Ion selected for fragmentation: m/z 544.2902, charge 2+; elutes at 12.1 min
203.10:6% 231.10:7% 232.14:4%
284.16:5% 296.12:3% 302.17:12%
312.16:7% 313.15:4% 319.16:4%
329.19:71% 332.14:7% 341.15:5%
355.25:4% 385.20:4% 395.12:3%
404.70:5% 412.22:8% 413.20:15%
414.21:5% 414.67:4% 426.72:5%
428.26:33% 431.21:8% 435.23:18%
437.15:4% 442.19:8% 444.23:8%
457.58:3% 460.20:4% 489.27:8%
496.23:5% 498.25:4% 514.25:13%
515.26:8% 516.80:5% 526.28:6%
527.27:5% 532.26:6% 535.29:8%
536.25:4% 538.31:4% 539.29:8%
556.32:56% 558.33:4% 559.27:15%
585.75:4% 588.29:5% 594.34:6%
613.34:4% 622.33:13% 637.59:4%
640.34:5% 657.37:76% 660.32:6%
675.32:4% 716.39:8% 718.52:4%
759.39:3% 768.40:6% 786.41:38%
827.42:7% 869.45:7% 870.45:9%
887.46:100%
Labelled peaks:
  203.10 internal-TE-CO
  231.10 internal-TE
  232.14 y_2
  284.16 b_3-H2O
  302.17 b_3
  329.19 y_3
  332.14 internal-TET
  413.20 b_4-H2O
  428.26 y_4
  431.21 b_4
  435.23 y_8-H2O++
  444.23 y_8++
  460.20 internal-TETQ
  514.25 b_5-H2O
  532.26 b_5
  535.29 precursor-H2O++
  539.29 y_5-NH3
  556.32 y_5
  640.34 y_6-NH3
  657.37 y_6
  660.32 b_6
  759.39 b_7
  768.40 y_7-H2O
  786.41 y_7
  869.45 y_8-H2O
  887.46 y_8
Proposed sequence: TVTETQVPGR
How sure: 99%
Mods: none
Calculated monoisotopic mass: 1086.5669 Da
Error: -1.0 ppm
Share of listed intensity explained: 72%
Cleavages seen: 7 of 9
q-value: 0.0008
Protein's organism: Cicer arietinum
Residues whose order the peaks leave open: T1-V2, G9-R10

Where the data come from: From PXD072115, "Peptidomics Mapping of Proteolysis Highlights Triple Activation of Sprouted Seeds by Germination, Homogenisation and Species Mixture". Data were collected on timsTOF Pro.